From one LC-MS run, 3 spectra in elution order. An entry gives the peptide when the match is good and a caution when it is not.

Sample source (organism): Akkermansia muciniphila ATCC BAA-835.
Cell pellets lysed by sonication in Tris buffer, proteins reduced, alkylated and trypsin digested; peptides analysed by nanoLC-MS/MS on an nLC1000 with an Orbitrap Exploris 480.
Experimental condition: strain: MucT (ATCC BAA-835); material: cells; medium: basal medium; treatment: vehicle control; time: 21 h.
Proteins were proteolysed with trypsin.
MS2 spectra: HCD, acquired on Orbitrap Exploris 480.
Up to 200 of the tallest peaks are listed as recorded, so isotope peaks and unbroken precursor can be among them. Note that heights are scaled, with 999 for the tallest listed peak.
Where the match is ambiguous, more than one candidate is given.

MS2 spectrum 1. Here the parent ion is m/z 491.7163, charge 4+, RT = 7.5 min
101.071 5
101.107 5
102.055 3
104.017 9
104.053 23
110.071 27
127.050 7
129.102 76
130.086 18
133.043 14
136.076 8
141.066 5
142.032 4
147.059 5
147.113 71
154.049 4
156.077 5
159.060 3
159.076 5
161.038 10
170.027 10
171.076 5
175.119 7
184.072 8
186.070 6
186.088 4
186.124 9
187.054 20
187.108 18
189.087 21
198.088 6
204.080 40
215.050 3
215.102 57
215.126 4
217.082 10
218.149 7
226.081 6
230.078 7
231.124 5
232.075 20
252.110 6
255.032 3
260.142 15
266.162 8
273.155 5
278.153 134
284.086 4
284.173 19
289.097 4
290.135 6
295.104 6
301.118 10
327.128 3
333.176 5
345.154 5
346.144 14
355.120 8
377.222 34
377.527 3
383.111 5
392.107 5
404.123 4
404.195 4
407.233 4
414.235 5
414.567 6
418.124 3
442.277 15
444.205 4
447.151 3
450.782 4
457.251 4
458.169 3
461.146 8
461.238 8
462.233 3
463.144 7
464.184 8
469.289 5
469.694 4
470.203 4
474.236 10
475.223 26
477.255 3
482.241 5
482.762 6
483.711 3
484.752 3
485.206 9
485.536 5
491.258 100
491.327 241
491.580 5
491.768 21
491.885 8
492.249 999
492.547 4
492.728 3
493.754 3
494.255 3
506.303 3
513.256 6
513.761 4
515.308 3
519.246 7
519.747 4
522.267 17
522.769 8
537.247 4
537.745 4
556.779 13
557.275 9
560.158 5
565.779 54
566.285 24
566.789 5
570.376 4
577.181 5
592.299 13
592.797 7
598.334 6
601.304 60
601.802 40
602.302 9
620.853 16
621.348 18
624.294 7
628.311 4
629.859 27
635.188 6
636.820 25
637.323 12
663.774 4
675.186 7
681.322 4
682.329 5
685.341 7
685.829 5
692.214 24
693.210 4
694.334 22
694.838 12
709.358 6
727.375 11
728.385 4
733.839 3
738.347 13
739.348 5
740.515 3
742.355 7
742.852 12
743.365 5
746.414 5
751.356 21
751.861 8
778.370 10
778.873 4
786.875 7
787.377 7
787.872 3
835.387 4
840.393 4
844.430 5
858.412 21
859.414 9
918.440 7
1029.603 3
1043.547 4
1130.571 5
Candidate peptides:
1) GC(+71.04)GCANDAASGKMEEGKHK, probability 0.70
2) none of these, probability 0.30
Labelled peaks: y1 = 147.113; y2 = 284.173; y4 = 469.289; y5 = 598.334; y6 = 727.375; y7 = 858.412; y8 2+ = 493.754; y9 2+ = 522.267; y10 = 1130.571; y10 2+ = 565.779; y10 3+ = 377.527; y11 2+ = 601.304; y12 2+ = 636.820; y13 2+ = 694.334; y14 2+ = 751.356; y15 2+ = 786.875; b2 = 232.075; b3 = 289.097; b4 = 392.107; b5 = 463.144; b6 = 577.181; b7 = 692.214; y1-H2O = 129.102; y1-NH3 = 130.086; y2-H2O = 266.162; y6-H2O = 709.358; y7-H2O = 840.393; y8-H2O 2+ = 484.752; y9-H2O 2+ = 513.256; y10-H2O 2+ = 556.779; y11-H2O 2+ = 592.299; y12-NH3 2+ = 628.311; y13-H2O 2+ = 685.341; y13-NH3 2+ = 685.829; y14-H2O 2+ = 742.355; y14-NH3 2+ = 742.852; y15-NH3 2+ = 778.370; b6-NH3 = 560.158; b7-NH3 = 675.186; a2 = 204.080; internal-GC-CO = 133.043; internal-AS-H2O = 141.066; internal-AS = 159.076; internal-GC = 161.038; internal-AN = 186.088; internal-GK = 186.124; internal-ND = 230.078; internal-KM = 260.142; internal-SGK = 273.155; internal-CAND = 404.123; internal-SGKM = 404.195; imm K = 101.107; imm E = 102.055; imm M = 104.053; imm H = 110.071; y8 2+ isotope = 494.255; y9-H2O 2+ isotope = 513.761; y9 2+ isotope = 522.769; y10-H2O 2+ isotope = 557.275; y10 2+ isotope = 566.285; y10 2+ 2nd isotope = 566.789; y11-H2O 2+ isotope = 592.797; y11 2+ isotope = 601.802; y11 2+ 2nd isotope = 602.302; y12 2+ isotope = 637.323; y13 2+ isotope = 694.838; y6 isotope = 728.385; y14 2+ isotope = 751.861; y15-NH3 2+ isotope = 778.873; y15 2+ isotope = 787.377; y15 2+ 2nd isotope = 787.872; y7 isotope = 859.414

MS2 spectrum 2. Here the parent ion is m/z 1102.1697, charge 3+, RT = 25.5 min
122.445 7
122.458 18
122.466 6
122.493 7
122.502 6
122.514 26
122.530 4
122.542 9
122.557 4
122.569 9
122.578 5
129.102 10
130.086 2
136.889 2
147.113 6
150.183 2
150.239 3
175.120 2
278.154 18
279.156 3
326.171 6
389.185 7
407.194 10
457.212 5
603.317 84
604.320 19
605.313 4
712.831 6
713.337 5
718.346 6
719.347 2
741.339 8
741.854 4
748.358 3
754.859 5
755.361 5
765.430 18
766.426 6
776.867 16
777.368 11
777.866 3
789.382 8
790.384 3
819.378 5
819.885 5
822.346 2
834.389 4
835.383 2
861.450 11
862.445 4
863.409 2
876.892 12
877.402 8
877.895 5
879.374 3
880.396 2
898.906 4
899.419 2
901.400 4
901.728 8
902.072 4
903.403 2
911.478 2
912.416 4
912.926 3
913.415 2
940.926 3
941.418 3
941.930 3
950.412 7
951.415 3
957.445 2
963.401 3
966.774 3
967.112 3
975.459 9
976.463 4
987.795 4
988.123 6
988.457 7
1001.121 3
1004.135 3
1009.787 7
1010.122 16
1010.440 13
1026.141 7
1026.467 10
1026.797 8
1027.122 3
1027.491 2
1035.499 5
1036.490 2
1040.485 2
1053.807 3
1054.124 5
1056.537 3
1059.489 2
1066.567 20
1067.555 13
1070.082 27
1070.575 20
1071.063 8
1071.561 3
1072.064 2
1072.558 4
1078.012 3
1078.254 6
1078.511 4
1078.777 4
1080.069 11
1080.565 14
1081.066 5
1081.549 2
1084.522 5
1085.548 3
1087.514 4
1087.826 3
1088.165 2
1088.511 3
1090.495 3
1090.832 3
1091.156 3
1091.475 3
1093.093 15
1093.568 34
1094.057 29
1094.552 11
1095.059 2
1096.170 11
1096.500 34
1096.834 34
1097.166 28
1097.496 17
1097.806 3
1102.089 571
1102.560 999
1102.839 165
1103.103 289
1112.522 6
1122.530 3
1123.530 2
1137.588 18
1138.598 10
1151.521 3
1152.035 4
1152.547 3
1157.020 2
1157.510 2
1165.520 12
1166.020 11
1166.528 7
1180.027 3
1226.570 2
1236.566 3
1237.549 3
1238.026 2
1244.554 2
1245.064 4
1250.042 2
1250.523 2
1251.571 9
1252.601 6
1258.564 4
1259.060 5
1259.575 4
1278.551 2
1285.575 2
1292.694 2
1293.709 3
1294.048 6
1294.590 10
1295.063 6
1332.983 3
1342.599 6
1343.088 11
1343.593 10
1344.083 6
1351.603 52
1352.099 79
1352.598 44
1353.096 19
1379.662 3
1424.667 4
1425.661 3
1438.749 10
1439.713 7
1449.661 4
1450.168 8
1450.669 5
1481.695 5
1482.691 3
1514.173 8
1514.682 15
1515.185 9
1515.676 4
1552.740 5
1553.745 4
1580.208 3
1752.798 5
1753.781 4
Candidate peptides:
1) VEDRTFIC(+71.04)SEKEEDAGPTNHWADPVEMK, probability 0.90
Mods: propionamide on C8
Cleavages seen: 21 of 27
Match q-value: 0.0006
Stretches of unproven order: V1-D3, R4-F6, P17-T18, P24-V25
Labelled peaks: y1 = 147.113; y2 = 278.154; y3 = 407.194; y5 = 603.317; y6 = 718.346; y7 = 789.382; y8 = 975.459; y9 = 1112.522; y10 = 1226.570; y12 = 1424.667; y12 2+ = 712.831; y13 = 1481.695; y13 2+ = 741.339; y14 = 1552.740; y14 2+ = 776.867; y15 2+ = 834.389; y16 2+ = 898.906; y25 3+ = 987.795; b6 = 748.358; b7 = 861.450; b8 = 1035.499; b9 = 1122.530; b10 = 1251.571; b11 = 1379.662; b12 2+ = 754.859; b13 2+ = 819.378; b14 = 1752.798; b14 2+ = 876.892; b15 2+ = 912.416; b16 2+ = 940.926; b20 2+ = 1165.520; b21 2+ = 1258.564; b23 2+ = 1351.603; b25 2+ = 1449.661; b26 2+ = 1514.173; y1-H2O = 129.102; y1-NH3 = 130.086; y3-H2O = 389.185; y8-H2O = 957.445; b15-H2O 2+ = 903.403; b20-NH3 2+ = 1157.020; b21-NH3 2+ = 1250.042; b22-NH3 2+ = 1285.575; b23-H2O 2+ = 1342.599; precursor-H2O 3+ = 1096.170; precursor-NH3 3+ = 1096.500; internal-PVE = 326.171; internal-PVEM = 457.212; y2 isotope = 279.156; y5 isotope = 604.320; y12 2+ isotope = 713.337; y6 isotope = 719.347; b12 2+ isotope = 755.361; y14 2+ isotope = 777.368; y14 2+ 2nd isotope = 777.866; y7 isotope = 790.384; b13 2+ isotope = 819.885; b15 2+ isotope = 912.926; y8 isotope = 976.463; y25 3+ isotope = 988.123; y25 3+ 2nd isotope = 988.457; precursor-NH3 3+ isotope = 1096.834; precursor-NH3 3+ 2nd isotope = 1097.166; precursor-NH3 3+ 3rd isotope = 1097.496; b9 isotope = 1123.530; b20 2+ isotope = 1166.020; b20 2+ 2nd isotope = 1166.528; b21 2+ isotope = 1259.060; b23 2+ isotope = 1352.099; b23 2+ 2nd isotope = 1352.598; b23 2+ 3rd isotope = 1353.096; y12 isotope = 1425.661; b25 2+ isotope = 1450.168; b25 2+ 2nd isotope = 1450.669; y13 isotope = 1482.691; b26 2+ isotope = 1514.682; b26 2+ 2nd isotope = 1515.185; b26 2+ 3rd isotope = 1515.676; y14 isotope = 1553.745

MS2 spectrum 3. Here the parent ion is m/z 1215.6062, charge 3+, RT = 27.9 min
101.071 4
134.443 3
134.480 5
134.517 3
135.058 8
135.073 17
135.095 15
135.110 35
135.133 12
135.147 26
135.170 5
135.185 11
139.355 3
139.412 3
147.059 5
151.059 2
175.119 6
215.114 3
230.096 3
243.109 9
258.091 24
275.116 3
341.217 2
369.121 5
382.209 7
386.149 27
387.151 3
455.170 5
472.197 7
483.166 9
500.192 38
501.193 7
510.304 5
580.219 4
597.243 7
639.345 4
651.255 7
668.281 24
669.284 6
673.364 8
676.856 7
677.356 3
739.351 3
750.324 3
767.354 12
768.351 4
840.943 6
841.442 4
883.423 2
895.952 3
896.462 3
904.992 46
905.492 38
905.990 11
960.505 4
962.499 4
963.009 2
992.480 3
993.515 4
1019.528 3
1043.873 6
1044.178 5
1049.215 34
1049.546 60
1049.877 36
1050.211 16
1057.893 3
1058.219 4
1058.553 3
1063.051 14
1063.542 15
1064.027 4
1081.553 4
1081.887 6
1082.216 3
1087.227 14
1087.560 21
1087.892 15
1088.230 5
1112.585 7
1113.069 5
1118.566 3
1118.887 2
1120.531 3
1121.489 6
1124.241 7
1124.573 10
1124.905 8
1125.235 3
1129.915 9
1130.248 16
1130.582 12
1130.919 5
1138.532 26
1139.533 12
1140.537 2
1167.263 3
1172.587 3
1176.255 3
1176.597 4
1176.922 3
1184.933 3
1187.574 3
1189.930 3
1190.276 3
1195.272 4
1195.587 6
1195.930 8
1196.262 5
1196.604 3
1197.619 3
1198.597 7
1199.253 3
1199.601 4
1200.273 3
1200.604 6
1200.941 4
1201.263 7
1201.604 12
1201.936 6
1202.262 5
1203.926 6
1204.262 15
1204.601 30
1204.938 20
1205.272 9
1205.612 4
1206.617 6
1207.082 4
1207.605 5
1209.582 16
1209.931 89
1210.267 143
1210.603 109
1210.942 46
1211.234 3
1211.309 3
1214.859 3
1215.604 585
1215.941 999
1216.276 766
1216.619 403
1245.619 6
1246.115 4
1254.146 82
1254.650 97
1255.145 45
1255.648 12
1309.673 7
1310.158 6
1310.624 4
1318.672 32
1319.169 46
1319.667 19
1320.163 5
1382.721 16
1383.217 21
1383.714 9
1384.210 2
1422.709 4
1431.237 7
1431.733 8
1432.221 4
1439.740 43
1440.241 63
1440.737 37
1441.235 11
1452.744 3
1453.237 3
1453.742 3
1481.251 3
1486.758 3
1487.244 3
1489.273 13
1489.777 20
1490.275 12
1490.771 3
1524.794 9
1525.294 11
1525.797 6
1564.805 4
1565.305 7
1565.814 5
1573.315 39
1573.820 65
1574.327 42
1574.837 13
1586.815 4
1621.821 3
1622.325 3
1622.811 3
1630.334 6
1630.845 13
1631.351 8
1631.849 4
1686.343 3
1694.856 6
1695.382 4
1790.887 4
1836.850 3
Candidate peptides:
1) (+26.02)-CQQNPAVNKEPWVSNDKSQLGGFVYRPGVSSAR, probability 0.70
2) none of these, probability 0.30
Labelled peaks: y1 = 175.119; y7 = 673.364; y13 2+ = 676.856; y16 2+ = 840.943; y17 2+ = 904.992; y18 2+ = 962.499; y19 2+ = 1019.528; y20 2+ = 1063.051; y21 2+ = 1112.585; y23 2+ = 1254.146; y24 2+ = 1318.672; y25 2+ = 1382.721; y26 2+ = 1439.740; y27 2+ = 1489.273; y28 2+ = 1524.794; y29 2+ = 1573.315; y30 2+ = 1630.334; y30 3+ = 1087.227; y31 3+ = 1129.915; b2 = 258.091; b3 = 386.149; b4 = 500.192; b5 = 597.243; b6 = 668.281; b7 = 767.354; b10 = 1138.532; b16 = 1836.850; y12-H2O 2+ = 639.345; y23-NH3 2+ = 1245.619; y24-H2O 2+ = 1309.673; y24-NH3 2+ = 1310.158; y26-NH3 2+ = 1431.237; y29-NH3 2+ = 1564.805; y30-NH3 2+ = 1621.821; b3-NH3 = 369.121; b4-NH3 = 483.166; b5-NH3 = 580.219; b6-NH3 = 651.255; b7-NH3 = 750.324; b9-NH3 = 992.480; b10-H2O = 1120.531; b10-NH3 = 1121.489; a2 = 230.096; a4 = 472.197; a7 = 739.351; precursor-H2O 3+ = 1209.582; precursor-NH3 3+ = 1209.931; precursor 3+ = 1215.604; internal-QN-CO = 215.114; internal-QN = 243.109; internal-NPAV = 382.209; internal-PAVNK = 510.304; imm Q = 101.071; b3 isotope = 387.151; b4 isotope = 501.193; b6 isotope = 669.284; y13 2+ isotope = 677.356; b7 isotope = 768.351; y16 2+ isotope = 841.442; y17 2+ isotope = 905.492; y17 2+ 2nd isotope = 905.990; y18 2+ isotope = 963.009; y30 3+ isotope = 1087.560; y30 3+ 2nd isotope = 1087.892; y30 3+ 3rd isotope = 1088.230; y31 3+ isotope = 1130.248; y31 3+ 2nd isotope = 1130.582; y31 3+ 3rd isotope = 1130.919; b10 isotope = 1139.533; b10 2nd isotope = 1140.537; precursor-NH3 3+ isotope = 1210.267; precursor-NH3 3+ 2nd isotope = 1210.603; precursor-NH3 3+ 3rd isotope = 1210.942; precursor 3+ isotope = 1215.941; precursor 3+ 2nd isotope = 1216.276; precursor 3+ 3rd isotope = 1216.619; y23-NH3 2+ isotope = 1246.115; y23 2+ isotope = 1254.650; y23 2+ 2nd isotope = 1255.145; y23 2+ 3rd isotope = 1255.648; y24 2+ isotope = 1319.169; y24 2+ 2nd isotope = 1319.667; y24 2+ 3rd isotope = 1320.163; y25 2+ isotope = 1383.217; y25 2+ 2nd isotope = 1383.714; y25 2+ 3rd isotope = 1384.210; y26-NH3 2+ isotope = 1431.733; y26 2+ isotope = 1440.241; y26 2+ 2nd isotope = 1440.737; y26 2+ 3rd isotope = 1441.235; y27 2+ isotope = 1489.777; y27 2+ 2nd isotope = 1490.275; y27 2+ 3rd isotope = 1490.771; y28 2+ isotope = 1525.294; y28 2+ 2nd isotope = 1525.797; y29-NH3 2+ isotope = 1565.305; y29-NH3 2+ 2nd isotope = 1565.814; y29 2+ isotope = 1573.820; y29 2+ 2nd isotope = 1574.327; y29 2+ 3rd isotope = 1574.837; y30-NH3 2+ isotope = 1622.325; y30 2+ isotope = 1630.845; y30 2+ 2nd isotope = 1631.351; y30 2+ 3rd isotope = 1631.849